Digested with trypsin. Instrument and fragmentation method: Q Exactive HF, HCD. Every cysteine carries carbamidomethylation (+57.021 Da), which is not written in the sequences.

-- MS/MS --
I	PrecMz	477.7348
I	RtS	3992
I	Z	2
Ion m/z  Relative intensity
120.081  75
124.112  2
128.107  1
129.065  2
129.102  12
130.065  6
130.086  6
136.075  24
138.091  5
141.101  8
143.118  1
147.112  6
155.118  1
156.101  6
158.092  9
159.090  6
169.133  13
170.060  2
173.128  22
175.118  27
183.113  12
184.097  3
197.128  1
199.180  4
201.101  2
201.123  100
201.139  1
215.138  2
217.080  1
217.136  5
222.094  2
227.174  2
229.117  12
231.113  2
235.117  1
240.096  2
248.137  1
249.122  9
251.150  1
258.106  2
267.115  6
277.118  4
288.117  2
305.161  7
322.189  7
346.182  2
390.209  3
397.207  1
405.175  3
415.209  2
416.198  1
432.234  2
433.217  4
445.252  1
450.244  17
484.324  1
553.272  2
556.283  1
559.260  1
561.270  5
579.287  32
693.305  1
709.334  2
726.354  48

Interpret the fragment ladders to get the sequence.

The precursor has m/z 477.7348 and charge 2+, which gives a neutral mass of 953.455 Da.

Reading from the C-terminal end, the y series starts at water plus a proton (19.018):
y1 175.118: +156.100 = R
y2 322.189: +147.071 = F
y3 450.244: +128.055 = Q
y4 579.287: +129.043 = E
y5 726.354: +147.067 = F
How far from the last y ion to MH+? 228.11 = a gap consistent with D + L/I, or E + V, or M + P

Putting the steps together: [228.11]FEQFR. This is not a full sequence.

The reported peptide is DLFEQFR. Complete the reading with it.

DL weighs 228.111, for the gap of 228.11.
The whole peptide comes to 953.461 Da, against 953.455 measured.

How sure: 99%
Ions assigned: 175.118 -> y1 | 322.189 -> y2 | 450.244 -> y3 | 579.287 -> y4 | 726.354 -> y5 | 229.117 -> b2 | 158.092 -> y1-NH3 | 305.161 -> y2-NH3 | 432.234 -> y3-H2O | 433.217 -> y3-NH3 | 709.334 -> y5-NH3 | 201.123 -> a2 | 240.096 -> int. EQ-H2O | 249.122 -> int. FE-CO | 258.106 -> int. EQ | 277.118 -> int. FE | 405.175 -> int. FEQ | 120.081 -> imm F